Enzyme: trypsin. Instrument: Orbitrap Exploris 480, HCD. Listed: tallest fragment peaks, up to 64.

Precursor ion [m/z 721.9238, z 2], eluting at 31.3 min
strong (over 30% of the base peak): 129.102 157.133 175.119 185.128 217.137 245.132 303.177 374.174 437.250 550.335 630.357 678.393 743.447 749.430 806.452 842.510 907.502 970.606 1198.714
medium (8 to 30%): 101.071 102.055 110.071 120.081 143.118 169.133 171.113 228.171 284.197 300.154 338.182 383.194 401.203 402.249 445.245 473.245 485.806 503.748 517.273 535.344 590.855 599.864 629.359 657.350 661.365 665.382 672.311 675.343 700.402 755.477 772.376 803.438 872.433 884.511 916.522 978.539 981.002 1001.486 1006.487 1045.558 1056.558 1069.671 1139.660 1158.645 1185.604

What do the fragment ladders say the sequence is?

The precursor, m/z 721.9238 with charge state 2+, has neutral mass 1441.833 Da.

y series from the C-terminal end, starting value H2O + H+ (19.018):
y1 175.119: +156.101 = R
y2 303.177: +128.058 = Q
y3 402.249: +99.072 = V
y4 517.273: +115.024 = D
y5 630.357: +113.084 = L/I
y6 743.447: +113.090 = L/I
y7 842.510: +99.063 = V
y8 970.606: +128.096 = K
y9 1069.671: +99.065 = V
y10 1198.714: +129.043 = E
Subtracting the last y ion from MH+: 244.13 = a gap that could be F + P, or L/I + M

The b ions, taken from the N-terminus, build up from a proton (1.007):
b2 245.132: +244.125 = a gap that could be F + P, or L/I + M
b3 374.174: +129.042 = E
b4 473.245: +99.071 = V
b6 700.402: +227.157 = a gap that could be A + R, or K + V

What the steps support is [gap 244.125]EVKVLLDVQR; they leave the rest open. Leu and Ile weigh the same, so both are written L.

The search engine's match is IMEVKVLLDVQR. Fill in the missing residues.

IM weighs 244.125, for the gap of 244.125.
The peptide's calculated mass is 1441.833 Da.

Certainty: 0.99
Labelled peaks: 175.119 = y1, 303.177 = y2, 402.249 = y3, 517.273 = y4, 630.357 = y5, 743.447 = y6, 842.510 = y7, 970.606 = y8, 485.806 = y8++, 1069.671 = y9, 535.344 = y9++, 1198.714 = y10, 599.864 = y10++, 665.382 = y11++, 245.132 = b2, 374.174 = b3, 473.245 = b4, 700.402 = b6, 590.855 = y10-H2O++, 217.137 = a2, 445.245 = a4, 101.071 = imm. Q, 102.055 = imm. E
Looks chimeric with: AIDTLKLEGDEATGAQIVYR [z=3] - 185.128 = b2, 300.154 = b3, 338.182 = y2, 401.203 = b4, 437.250 = y3, 550.335 = y4, 678.393 = y5, 749.430 = y6, 806.452 = y7, 884.511 = b8, 907.502 = y8, 978.539 = y9, 1056.558 = b10, 1185.604 = b11